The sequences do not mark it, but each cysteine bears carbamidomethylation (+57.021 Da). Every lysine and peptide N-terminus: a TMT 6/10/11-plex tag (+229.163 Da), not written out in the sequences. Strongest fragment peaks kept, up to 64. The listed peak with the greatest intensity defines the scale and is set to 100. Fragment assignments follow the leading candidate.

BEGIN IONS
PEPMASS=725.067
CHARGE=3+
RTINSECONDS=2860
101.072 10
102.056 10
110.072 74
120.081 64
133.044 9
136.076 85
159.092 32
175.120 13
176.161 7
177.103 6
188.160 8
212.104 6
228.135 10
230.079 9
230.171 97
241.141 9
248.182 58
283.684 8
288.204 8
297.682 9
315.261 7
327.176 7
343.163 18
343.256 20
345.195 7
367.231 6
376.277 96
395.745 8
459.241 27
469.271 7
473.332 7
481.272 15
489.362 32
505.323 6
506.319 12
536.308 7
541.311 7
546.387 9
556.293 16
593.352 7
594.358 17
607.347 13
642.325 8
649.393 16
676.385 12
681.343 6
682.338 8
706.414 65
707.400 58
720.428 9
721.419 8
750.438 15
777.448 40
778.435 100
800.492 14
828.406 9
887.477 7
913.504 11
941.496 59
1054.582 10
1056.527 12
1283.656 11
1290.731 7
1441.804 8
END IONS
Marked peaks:
376.277	y1
489.362	y2
649.393	y3
706.414	y4
777.448	y5
343.256	b1
506.319	b2
593.352	b3
707.400	b4
778.435	b5
941.496	b6
1054.582	b7
1283.656	b9
345.195	y4-NH3 2+
315.261	a1
750.438	a5
913.504	a6
228.135	int LN
230.079	int ND
343.163	int LND
133.044	Imm-C(cam)
136.076	Imm-Y
230.171	tag ion
Interpretation: LYSNAYLNDLAGCIK
Certainty: 0.99
Mods: only the fixed ones
Chemical formula: C92[13C]8H159N21[15N]2O28S
Monoisotopic mass: 2172.1655 Da
Explained intensity: 58%
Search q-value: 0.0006
Source protein: Aldehyde dehydrogenase 1A1 (ALDH1A1, P00352)
Protein's organism: Homo sapiens

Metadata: Sample organism: Homo sapiens. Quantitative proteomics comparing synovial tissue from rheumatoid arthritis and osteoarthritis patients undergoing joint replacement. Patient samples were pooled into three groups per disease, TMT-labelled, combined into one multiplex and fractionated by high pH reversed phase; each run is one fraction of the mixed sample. Proteins were subjected to digestion with trypsin. Tandem mass spectra were obtained on Q Exactive by means of HCD fragmentation.